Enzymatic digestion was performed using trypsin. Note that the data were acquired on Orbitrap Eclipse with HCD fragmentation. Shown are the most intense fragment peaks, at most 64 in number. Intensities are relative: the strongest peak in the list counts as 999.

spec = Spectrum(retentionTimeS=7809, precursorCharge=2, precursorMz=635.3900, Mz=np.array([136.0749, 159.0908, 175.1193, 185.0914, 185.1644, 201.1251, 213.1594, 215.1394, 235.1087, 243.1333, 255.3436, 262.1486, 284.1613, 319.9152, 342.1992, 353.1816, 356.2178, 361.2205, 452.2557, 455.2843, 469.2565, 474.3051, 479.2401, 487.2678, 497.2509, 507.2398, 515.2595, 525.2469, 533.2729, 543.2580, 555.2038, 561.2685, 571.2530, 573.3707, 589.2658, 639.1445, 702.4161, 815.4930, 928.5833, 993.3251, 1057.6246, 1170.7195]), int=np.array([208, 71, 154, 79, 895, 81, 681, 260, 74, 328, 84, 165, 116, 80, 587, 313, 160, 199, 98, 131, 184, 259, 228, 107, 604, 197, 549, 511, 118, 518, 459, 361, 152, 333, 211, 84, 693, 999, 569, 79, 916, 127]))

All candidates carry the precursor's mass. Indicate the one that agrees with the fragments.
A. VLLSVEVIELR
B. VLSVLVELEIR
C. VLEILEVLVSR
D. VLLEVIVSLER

Which one? C, VLEILEVLVSR. For the b and y ions, the match counts are 4 for A, 4 for B, 13 for C and 6 for D.

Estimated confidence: secure, 99%
Peaks accounted for: 175.1193 y1; 262.1486 y2; 361.2205 y3; 474.3051 y4; 573.3707 y5; 702.4161 y6; 815.4930 y7; 928.5833 y8; 1057.6246 y9; 1170.7195 y10; 213.1594 b2; 342.1992 b3; 455.2843 b4; 185.1644 a2; 215.1394 LE-CO internal; 243.1333 LE internal; 356.2178 LEI internal